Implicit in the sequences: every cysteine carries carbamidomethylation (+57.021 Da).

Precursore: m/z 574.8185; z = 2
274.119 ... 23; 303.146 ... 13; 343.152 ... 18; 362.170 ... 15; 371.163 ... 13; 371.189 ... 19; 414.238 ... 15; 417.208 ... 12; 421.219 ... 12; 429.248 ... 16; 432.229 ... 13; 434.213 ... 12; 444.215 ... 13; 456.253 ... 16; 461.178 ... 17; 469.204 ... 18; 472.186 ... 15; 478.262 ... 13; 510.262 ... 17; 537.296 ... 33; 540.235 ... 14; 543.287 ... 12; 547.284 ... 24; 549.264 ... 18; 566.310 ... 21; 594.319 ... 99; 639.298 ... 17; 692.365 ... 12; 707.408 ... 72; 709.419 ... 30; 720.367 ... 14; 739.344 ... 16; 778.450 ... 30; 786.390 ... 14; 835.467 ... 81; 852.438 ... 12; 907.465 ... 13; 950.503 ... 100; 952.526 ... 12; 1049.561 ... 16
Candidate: VVDGALGGSFVK
Estimated confidence: 99%
Mods: none; Precursor error: -1.1 ppm; Explained intensity: 50%; Backbone bonds with an ion: 7 of 11; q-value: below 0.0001; Measured neutral mass: 1147.622 Da; Order taken from the database: G8-K12
Explained peaks:
950.503 → y10+
594.319 → y6+
835.467 → y9+
707.408 → y7+
537.296 → y5+
778.450 → y8+
566.310 → p-NH3++
371.189 → b4+
1049.561 → y11+

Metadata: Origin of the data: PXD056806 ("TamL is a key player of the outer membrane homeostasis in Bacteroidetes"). Sample origin: Flavobacterium johnsoniae. Proteins were subjected to digestion with trypsin. The spectra were recorded on timsTOF Pro.